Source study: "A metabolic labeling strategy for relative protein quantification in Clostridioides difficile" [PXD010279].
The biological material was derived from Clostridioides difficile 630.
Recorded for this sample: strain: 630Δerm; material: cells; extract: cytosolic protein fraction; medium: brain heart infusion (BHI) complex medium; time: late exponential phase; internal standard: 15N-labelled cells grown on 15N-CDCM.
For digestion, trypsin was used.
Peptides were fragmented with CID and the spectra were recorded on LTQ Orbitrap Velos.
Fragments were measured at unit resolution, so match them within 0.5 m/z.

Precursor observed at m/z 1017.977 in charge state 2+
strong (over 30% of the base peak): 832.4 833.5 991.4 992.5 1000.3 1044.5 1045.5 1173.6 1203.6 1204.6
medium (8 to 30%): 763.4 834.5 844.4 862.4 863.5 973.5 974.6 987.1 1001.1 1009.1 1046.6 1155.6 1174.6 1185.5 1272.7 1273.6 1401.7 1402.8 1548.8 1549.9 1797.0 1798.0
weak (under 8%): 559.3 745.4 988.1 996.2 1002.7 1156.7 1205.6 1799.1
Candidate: HTTFFEVEPDPTLEC[Propionamide]AK (confidence 90%)
Explained intensity: 82%; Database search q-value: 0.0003; Taxon: Clostridioides difficile; Residues whose order the peaks leave open: H1-T2, T3-F4, F5-E6, P9-D10, P11-K17
Fragment matches: {"b6-H2O": 745.4, "b6": 763.4, "y7": 832.4, "y7 M+1": 833.5, "b7-H2O": 844.4, "b7": 862.4, "b7 M+1": 863.5, "b8-H2O": 973.5, "b8-H2O M+1": 974.6, "b8": 991.4, "b8 M+1": 992.5, "prec-H2O²⁺": 1009.1, "y9": 1044.5, "y9 M+1": 1045.5, "y10-H2O": 1155.6, "y10-H2O M+1": 1156.7, "y10": 1173.6, "y10 M+1": 1174.6, "b10-H2O": 1185.5, "b10": 1203.6, "b10 M+1": 1204.6, "y11": 1272.7, "y11 M+1": 1273.6, "y12 or b12": 1401.7, "y13": 1548.8, "y13 M+1": 1549.9, "y15": 1797.0, "y15 M+1": 1798.0}